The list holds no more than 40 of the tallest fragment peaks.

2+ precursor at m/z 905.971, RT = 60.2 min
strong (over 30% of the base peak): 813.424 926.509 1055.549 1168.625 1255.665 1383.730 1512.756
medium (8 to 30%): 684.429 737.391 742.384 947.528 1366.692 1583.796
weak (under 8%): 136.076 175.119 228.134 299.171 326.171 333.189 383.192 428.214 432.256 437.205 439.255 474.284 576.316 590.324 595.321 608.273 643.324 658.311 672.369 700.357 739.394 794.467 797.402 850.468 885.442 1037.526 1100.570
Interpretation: LNAEQSLEIAFYVASR (prob. 0.99)
Matched intensity: 81%; Bond coverage: 13 of 15; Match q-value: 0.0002; Source protein: Phospho-2-dehydro-3-deoxyheptonate aldolase (PPAR00522_LOCUS17952, A0A7S0YNX8); Observed mass: 1809.927 Da
Assigned peaks: 175.119 is y1 +R, 333.189 is y3 +AS, 432.256 is y4 +V, 595.321 is y5 +Y, 742.384 is y6 +F, 813.424 is y7 +A, 926.509 is y8 +I, 1055.549 is y9 +E, 1168.625 is y10 +L, 1255.665 is y11 +S, 1383.730 is y12 +Q, 1512.756 is y13 +E, 1583.796 is y14 +A, 228.134 is b2 +LN, 299.171 is b3 +A, 428.214 is b4 +E, 1366.692 is y12-NH3, 136.076 is immonium Y

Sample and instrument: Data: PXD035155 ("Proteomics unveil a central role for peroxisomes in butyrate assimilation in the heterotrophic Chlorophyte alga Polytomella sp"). Sampled organism(s): Polytomella sp. SAG 198.80. Proteins were digested with trypsin. Spectra were acquired on Q Exactive HF.